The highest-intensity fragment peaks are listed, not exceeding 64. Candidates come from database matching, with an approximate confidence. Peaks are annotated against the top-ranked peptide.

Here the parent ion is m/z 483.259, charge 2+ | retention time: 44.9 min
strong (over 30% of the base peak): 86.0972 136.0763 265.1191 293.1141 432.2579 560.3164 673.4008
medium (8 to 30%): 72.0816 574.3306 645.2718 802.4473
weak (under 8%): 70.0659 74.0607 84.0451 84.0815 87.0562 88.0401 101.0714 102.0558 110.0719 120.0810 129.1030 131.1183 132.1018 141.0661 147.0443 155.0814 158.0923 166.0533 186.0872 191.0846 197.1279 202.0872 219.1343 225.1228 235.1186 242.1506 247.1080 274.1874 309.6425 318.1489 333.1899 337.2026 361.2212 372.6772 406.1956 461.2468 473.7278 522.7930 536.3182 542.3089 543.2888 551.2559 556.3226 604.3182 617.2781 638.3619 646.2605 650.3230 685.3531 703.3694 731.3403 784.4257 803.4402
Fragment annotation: 274.19 (y2 +RV), 361.22 (y3 +S), 432.26 (y4 +A), 560.32 (y5 +Q), 673.40 (y6 +L), 337.20 (y6(2+)), 802.45 (y7 +E), 293.11 (b2 +YE), 406.20 (b3 +L), 542.31 (y5-H2O), 543.29 (y5-NH3), 784.43 (y7-H2O), 265.12 (a2), 242.15 (internal-LQ), 72.08 (immonium V), 84.05 (immonium E-H2O), 86.10 (immonium L/I), 101.07 (immonium Q), 102.06 (immonium E), 136.08 (immonium Y)
Putative IDs:
* YELQASRV 99%
PTMs: none | Formula: C42H68N12O14 | Bonds covered: 6 of 7 | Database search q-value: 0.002 | Protein match: Eukaryotic translation initiation factor 3 subunit L (EIF3L, Q9Y262) | Location: 72-79

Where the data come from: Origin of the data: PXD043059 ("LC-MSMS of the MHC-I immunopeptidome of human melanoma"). The analysed material came from Homo sapiens. Sample details: extract: MHC class I immunoprecipitated peptides. A protease was not used on the sample before the peptides were measured. Analysis was carried out on orbitrap.